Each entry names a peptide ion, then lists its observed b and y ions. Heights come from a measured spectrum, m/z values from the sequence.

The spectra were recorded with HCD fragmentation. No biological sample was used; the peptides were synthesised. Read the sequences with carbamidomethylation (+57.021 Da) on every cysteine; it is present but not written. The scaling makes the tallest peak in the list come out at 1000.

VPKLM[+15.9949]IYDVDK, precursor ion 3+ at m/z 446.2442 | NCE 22
619.33 / 1000 "y10++", 570.80 / 50 "y9++", 361.21 / 20 "y3+", 476.24 / 20 "y4+", 639.30 / 20 "y5+", 147.11 / 10 "y1+", 1012.50 / 10 "y8+"

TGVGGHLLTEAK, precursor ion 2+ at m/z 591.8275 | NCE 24
463.26 / 1000 "y9++", 218.15 / 970 "y2+", 925.51 / 960 "y9+", 512.79 / 950 "y10++", 965.51 / 690 "b10+", 541.30 / 530 "y11++", 1036.54 / 340 "b11+", 448.24 / 300 "y4+",
868.49 / 280 "y8+", 674.41 / 250 "y6+", 735.41 / 250 "b8+", 147.11 / 240 "y1+", 258.14 / 240 "b3+", 561.32 / 240 "y5+", 622.33 / 240 "b7+", 159.08 / 230 "b2+",
811.47 / 210 "y7+", 509.25 / 160 "b6+", 315.17 / 130 "b4+", 347.19 / 110 "y3+", 836.46 / 90 "b9+", 434.75 / 80 "y8++", 1024.58 / 80 "y10+", 406.24 / 60 "y7++",
483.26 / 50 "b10++", 372.19 / 40 "b5+", 1081.60 / 30 "y11+", 518.77 / 20 "b11++"

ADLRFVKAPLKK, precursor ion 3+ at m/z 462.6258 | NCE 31
485.34 / 1000 "y4+", 702.39 / 590 "b6+", 451.27 / 490 "b8++", 556.38 / 450 "y5+", 243.18 / 420 "y4++", 147.11 / 390 "y1+", 657.92 / 290 "y11++", 603.32 / 270 "b5+",
620.38 / 270 "b11++", 275.21 / 260 "y2+", 600.40 / 250 "y10++", 830.49 / 240 "b7+", 278.69 / 210 "y5++", 684.48 / 200 "y6+", 901.53 / 150 "b8+", 456.26 / 140 "b4+",
187.07 / 120 "b2+", 388.29 / 110 "y3+", 342.74 / 80 "y6++", 499.79 / 70 "b9++", 1111.66 / 60 "b10+", 415.75 / 50 "b7++", 543.86 / 40 "y9++", 302.17 / 30 "b5++",
228.63 / 20 "b4++", 351.70 / 20 "b6++", 465.81 / 10 "y8++"

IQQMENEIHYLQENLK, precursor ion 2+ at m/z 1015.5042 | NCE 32
242.15 / 1000 "b2+", 1044.55 / 951 "y8+", 370.21 / 771 "b3+", 907.49 / 524 "y7+", 744.43 / 475 "y6+", 631.34 / 377 "y5+", 1400.72 / 344 "y11+", 374.24 / 328 "y3+",
1157.63 / 295 "y9+", 1529.76 / 295 "y12+", 147.11 / 246 "y1+", 503.28 / 246 "y4+", 873.38 / 213 "b7+", 1123.52 / 213 "b9+", 260.20 / 197 "y2+", 894.93 / 180 "y14++",
1660.80 / 180 "y13+", 958.96 / 148 "y15++", 830.90 / 115 "y13++", 1656.77 / 115 "b13+", 501.25 / 98 "b4+", 1788.86 / 98 "y14+", 630.29 / 66 "b5+", 986.46 / 66 "b8+",
1527.73 / 66 "b12+", 1770.81 / 66 "b14+", 522.78 / 49 "y8++"

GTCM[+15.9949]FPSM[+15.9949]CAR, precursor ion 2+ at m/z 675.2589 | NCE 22
737.31 / 1000 "y6+", 596.22 / 688 "y9++", 613.21 / 333 "b5+", 884.38 / 333 "y7+", 1031.41 / 146 "y8+", 466.14 / 104 "b4+", 406.19 / 83 "y3+", 319.11 / 62 "b3+",
640.25 / 62 "y5+", 175.12 / 42 "y1+", 516.21 / 42 "y8++", 646.75 / 42 "y10++", 710.26 / 42 "b6+", 1175.40 / 42 "b10+"

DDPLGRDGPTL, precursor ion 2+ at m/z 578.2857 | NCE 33
463.26 / 1000 "y9++", 715.37 / 860 "y7+", 828.46 / 420 "y8+", 925.51 / 320 "y9+", 328.11 / 220 "b3+", 132.10 / 150 "y1+", 231.06 / 150 "b2+", 826.37 / 140 "b8+",
330.20 / 130 "y3+", 387.22 / 60 "y4+", 658.35 / 60 "y6+", 654.32 / 50 "b6+", 769.35 / 50 "b7+", 233.15 / 40 "y2+", 1024.47 / 40 "b10+", 441.20 / 20 "b4+",
502.25 / 20 "y5+", 462.21 / 10 "b9++"

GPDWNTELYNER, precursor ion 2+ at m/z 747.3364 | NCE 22
924.44 / 1000 "y7+", 1038.49 / 1000 "y8+", 581.27 / 800 "y4+", 694.35 / 800 "y5+", 270.11 / 600 "b3+", 418.20 / 600 "y3+", 456.19 / 600 "b4+", 823.39 / 600 "y6+",
570.23 / 400 "b5+", 1224.56 / 400 "y9+"

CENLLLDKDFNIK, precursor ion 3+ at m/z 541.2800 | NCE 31
147.11 / 1000 "y1+", 666.88 / 850 "y11++", 553.32 / 800 "y9++", 260.20 / 690 "y2+", 636.34 / 610 "y5+", 496.77 / 580 "y8++", 404.12 / 480 "b3+", 879.46 / 480 "y7+",
517.21 / 460 "b4+", 731.40 / 450 "y12++", 290.08 / 410 "b2+", 992.54 / 400 "y8+", 609.86 / 390 "y10++", 764.43 / 300 "y6+", 521.31 / 290 "y4+", 630.29 / 270 "b5+",
382.72 / 230 "y6++", 1105.63 / 160 "y9+", 374.24 / 120 "y3+", 551.27 / 90 "b9++", 738.36 / 60 "b12++", 743.38 / 60 "b6+"

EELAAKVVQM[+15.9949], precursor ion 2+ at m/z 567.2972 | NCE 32
762.42 / 1000 "y7+", 259.09 / 960 "b2+", 691.38 / 900 "y6+", 166.05 / 770 "y1+", 875.50 / 500 "y8+", 294.11 / 420 "y2+", 620.34 / 420 "y5+", 393.18 / 210 "y3+",
372.18 / 190 "b3+", 741.41 / 140 "b7+", 492.25 / 110 "y4+", 840.48 / 110 "b8+", 443.21 / 70 "b4+", 514.25 / 60 "b5+", 642.35 / 30 "b6+", 968.54 / 30 "b9+",
1004.54 / 20 "y9+"